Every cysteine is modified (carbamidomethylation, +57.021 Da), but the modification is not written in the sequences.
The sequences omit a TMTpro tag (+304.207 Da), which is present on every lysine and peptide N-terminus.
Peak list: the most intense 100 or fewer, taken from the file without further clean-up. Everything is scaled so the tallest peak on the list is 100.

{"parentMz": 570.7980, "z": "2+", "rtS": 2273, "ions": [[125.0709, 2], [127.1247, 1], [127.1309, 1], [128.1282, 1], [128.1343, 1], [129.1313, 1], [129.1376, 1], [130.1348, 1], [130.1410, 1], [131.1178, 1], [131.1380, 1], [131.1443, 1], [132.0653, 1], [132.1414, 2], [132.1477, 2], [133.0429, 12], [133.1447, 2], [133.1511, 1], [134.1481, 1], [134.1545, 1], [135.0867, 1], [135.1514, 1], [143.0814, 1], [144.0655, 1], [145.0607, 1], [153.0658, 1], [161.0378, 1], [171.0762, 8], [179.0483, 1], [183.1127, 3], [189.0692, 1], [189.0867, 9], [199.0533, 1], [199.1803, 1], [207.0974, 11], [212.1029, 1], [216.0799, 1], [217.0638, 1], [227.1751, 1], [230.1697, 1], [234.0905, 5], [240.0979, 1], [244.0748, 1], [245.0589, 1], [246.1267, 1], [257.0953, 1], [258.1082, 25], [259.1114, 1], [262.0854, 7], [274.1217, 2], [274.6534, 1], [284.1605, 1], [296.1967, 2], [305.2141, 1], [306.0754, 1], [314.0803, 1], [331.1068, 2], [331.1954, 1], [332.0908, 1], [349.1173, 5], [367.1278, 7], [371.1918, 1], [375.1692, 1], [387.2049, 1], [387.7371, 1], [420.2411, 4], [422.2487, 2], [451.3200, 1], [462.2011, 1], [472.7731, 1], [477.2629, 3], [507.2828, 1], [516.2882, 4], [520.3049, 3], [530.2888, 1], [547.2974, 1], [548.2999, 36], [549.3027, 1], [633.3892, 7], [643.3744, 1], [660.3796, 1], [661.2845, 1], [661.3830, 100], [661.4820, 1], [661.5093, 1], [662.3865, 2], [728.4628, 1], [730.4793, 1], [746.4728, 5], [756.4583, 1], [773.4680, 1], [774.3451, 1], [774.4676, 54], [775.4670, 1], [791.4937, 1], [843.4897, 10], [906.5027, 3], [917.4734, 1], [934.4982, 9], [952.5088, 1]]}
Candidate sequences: {"DGALICTS": "almost certain"}
Calculated mass: 1139.5817 Da
Precursor mass error: -0.2 ppm
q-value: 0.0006
Organism: Mus musculus
Neutral mass: 1139.581 Da
Peptide ends: one end was not made by the enzyme
Stretches of unproven order: T7-S8
Peak annotations: tag reporter (127.1247) | tag reporter (127.1309) | tag reporter (128.1282) | tag reporter (128.1343) | tag reporter (129.1313) | tag reporter (129.1376) | tag reporter (130.1348) | tag reporter (130.1410) | tag reporter (131.1380) | tag reporter (131.1443) | tag reporter (132.1414) | tag reporter (132.1477) | imm C(cam) (133.0429) | tag reporter (133.1447) | tag reporter (133.1511) | tag reporter (134.1481) | tag reporter (134.1545) | tag reporter (135.1514) | y2-H2O (189.0867) | int LI-CO (199.1803) | y2 (207.0974) | int LI (227.1751) | int CT-CO (234.0905) | int CT-H2O (244.0748) | int IC-CO (246.1267) | int CT (262.0854) | int IC (274.1217) | tag ion (305.2141) | y3-H2O (349.1173) | y3 (367.1278) | int ICT (375.1692) | int LIC (387.2049) | b1 (420.2411) | y4-H2O (462.2011) | b2 (477.2629) | a3 (520.3049) | b3-H2O (530.2888) | b3 (548.2999) | b3 isotope (549.3027) | a4 (633.3892) | b4-H2O (643.3744) | b4 (661.3830) | b4 isotope (662.3865) | a5 (746.4728) | b5-H2O (756.4583) | b5 (774.4676) | b5 isotope (775.4670) | a6 (906.5027) | b6 (934.4982)

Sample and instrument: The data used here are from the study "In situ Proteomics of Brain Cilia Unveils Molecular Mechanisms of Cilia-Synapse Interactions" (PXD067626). The sample was obtained from Mus musculus. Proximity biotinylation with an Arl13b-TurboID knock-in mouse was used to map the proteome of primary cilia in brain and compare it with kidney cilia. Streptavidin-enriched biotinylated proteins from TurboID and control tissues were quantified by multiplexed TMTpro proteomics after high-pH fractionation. Conditions of this sample: extract: streptavidin-enriched biotinylated proteins; fraction: fraction 3. For digestion, trypsin was used. Tandem mass spectra were obtained by HCD.